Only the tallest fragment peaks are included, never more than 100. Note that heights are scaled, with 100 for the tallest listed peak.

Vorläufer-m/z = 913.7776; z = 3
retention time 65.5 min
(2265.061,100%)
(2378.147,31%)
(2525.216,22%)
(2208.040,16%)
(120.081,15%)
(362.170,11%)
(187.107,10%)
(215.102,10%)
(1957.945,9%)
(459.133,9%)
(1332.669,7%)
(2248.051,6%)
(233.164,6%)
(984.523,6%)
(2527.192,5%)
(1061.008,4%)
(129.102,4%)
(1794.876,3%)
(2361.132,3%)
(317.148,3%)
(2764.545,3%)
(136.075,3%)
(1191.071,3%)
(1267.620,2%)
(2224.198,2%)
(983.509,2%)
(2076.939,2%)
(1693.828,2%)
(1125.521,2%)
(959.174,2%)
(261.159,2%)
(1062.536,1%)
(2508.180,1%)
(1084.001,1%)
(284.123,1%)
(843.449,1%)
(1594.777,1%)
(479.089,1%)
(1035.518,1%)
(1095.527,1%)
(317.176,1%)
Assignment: DVFIGSYYTVFDRDNNRVGFANAV
P(correct): 90%
Mods: none
Formula: C124H179N33O38
Precursor mass error: +0.8 ppm
Matched intensity: 83%
Cleavages seen: 10 of 23
Organism: Mus musculus
Order not shown by the fragments: D1-V2, F11-D12, R13-V24
Explained peaks:
| m/z | ion |
|---|---|
| 120.081 | imm. F |
| 136.075 | imm. Y |
| 187.107 | a2 |
| 215.102 | b2 |
| 233.164 | internal FI-CO |
| 261.159 | internal FI |
| 362.170 | b3 |
| 1061.008 | y18^2 |
| 1095.527 | y19-H2O^2 |
| 1332.669 | y12 |
| 1594.777 | y14 |
| 1693.828 | y15 |
| 1794.876 | y16 |
| 1957.945 | y17 |
| 2208.040 | y19 |
| 2248.051 | y20-NH3 |
| 2265.061 | y20 |
| 2361.132 | y21-NH3 |
| 2378.147 | y21 |
| 2508.180 | y22-NH3 |
| 2525.216 | y22 |

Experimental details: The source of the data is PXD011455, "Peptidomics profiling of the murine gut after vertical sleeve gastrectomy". Organism of origin: Mus musculus. Sample details: extract: 80% acetonitrile supernatant, HLB solid phase extraction, reduced and alkylated peptides. The analysis was done without digesting the sample with a protease. Data acquired on Q Exactive.